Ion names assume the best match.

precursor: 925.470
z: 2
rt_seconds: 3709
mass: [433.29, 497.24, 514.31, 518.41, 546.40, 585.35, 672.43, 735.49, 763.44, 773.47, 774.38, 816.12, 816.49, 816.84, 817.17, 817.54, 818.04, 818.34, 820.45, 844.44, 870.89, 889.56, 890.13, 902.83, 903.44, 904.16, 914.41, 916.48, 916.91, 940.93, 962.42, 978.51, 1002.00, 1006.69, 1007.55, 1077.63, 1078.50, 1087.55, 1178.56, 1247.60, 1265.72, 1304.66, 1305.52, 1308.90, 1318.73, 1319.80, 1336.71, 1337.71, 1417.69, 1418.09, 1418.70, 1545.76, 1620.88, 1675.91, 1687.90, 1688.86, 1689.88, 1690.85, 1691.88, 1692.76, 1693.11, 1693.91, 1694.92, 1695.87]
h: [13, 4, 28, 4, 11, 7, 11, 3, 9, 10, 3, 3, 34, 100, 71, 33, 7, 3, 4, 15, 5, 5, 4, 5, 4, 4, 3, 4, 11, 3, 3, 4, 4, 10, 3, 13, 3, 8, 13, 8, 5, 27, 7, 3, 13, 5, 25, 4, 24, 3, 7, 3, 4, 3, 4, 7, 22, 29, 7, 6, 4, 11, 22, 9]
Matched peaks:
| m/z | ion |
|---|---|
| 514.31 | y5 |
| 672.43 | y7 |
| 773.47 | y8 |
| 844.44 | y9 |
| 1087.55 | y11 |
| 1304.66 | y13 |
| 1417.69 | y14 |
| 433.29 | b1 |
| 546.40 | b2 |
| 763.44 | b4 |
| 820.45 | b5 |
| 1006.69 | b6 |
| 1077.63 | b7 |
| 1178.56 | b8 |
| 1265.72 | b9 |
| 1336.71 | b10 |
| 1675.91 | b14 |
| 497.24 | y5-NH3 |
| 1318.73 | b10-H2O |
| 518.41 | a2 |
| 735.49 | a4 |
| 978.51 | a6 |
| 916.48 | p-H2O++ |
| 774.38 | y8 isotope |
| 1007.55 | b6 isotope |
| 1078.50 | b7 isotope |
| 1305.52 | y13 isotope |
| 1337.71 | b10 isotope |
Top candidate: (tmtpro)-QLGC(cam)GWATSAPGNAR (confidence 99%)
Formula: C72[13C]7H125N23[15N]2O24S; Calculated monoisotopic mass: 1848.9226 Da; Matched intensity: 38%; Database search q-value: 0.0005; Measured neutral mass: 1848.925 Da; Order taken from the database: G3-C4, P11-A14

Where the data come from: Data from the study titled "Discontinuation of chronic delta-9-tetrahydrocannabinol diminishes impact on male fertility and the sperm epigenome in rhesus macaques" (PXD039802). The sample was taken from Macaca mulatta. Sample conditions: run type: fraction series; material: seminal fluid; mixed conditions: pre-THC, moderate THC, heavy THC and post-discontinuation samples plus pooled reference. Enzyme: trypsin. What were the spectra measured on? Orbitrap Fusion. The fragment scans are low resolution (about ±0.5 m/z).